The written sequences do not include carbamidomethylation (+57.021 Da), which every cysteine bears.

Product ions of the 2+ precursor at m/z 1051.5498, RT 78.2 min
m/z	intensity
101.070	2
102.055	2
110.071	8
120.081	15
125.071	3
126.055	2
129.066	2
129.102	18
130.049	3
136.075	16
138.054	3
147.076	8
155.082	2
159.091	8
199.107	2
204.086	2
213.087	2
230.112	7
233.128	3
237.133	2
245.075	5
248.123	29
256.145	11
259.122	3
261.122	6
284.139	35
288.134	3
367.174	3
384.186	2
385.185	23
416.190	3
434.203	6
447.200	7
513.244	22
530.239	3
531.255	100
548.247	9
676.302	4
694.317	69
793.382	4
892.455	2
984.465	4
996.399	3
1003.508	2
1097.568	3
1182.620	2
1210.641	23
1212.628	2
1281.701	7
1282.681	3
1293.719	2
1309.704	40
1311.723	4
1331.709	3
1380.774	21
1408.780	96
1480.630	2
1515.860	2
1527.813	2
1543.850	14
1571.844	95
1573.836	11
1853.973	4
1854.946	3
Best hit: DEVGGEALGRLLVVYPWTQ
Estimated confidence: firm, 98%
Alternative assignments: none in contention
PTMs: none
Elemental formula: C96H148N24O29
Share of listed intensity explained: 86%
Cleavages seen: 11 of 18
Interpreted peaks:
  531.255 y4
  1408.780 b14
  1571.844 b15
  694.317 y5
  1309.704 b13
  284.139 int. PW
  248.123 y2
  1210.641 b12
  385.185 int. PWT
  513.244 y4-H2O
  1380.774 a14
  136.075 imm(Y)
  1543.850 a15
  256.145 int. PW-CO
  548.247 int. YPWT
  147.076 y1
  159.091 imm(W)
  230.112 y2-H2O
  447.200 int. YPW
  434.203 y3
  261.122 int. YP
  245.075 b2
  676.302 y5-H2O
  793.382 y6
  984.465 b10
  416.190 y3-H2O
  1097.568 b11
  1854.946 b17
  288.134 int. WT
  367.174 int. PWT-H2O
  233.128 int. YP-CO
  130.049 y1-NH3
  101.070 imm(Q)
  892.455 y7
  1515.860 y13
  102.055 imm(E)
  129.066 y1-H2O

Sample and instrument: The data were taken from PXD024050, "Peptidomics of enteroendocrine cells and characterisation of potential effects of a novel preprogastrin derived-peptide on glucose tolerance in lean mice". The analysed material came from Mus musculus. The samples were not digested with a protease. Analysis was carried out on Q Exactive.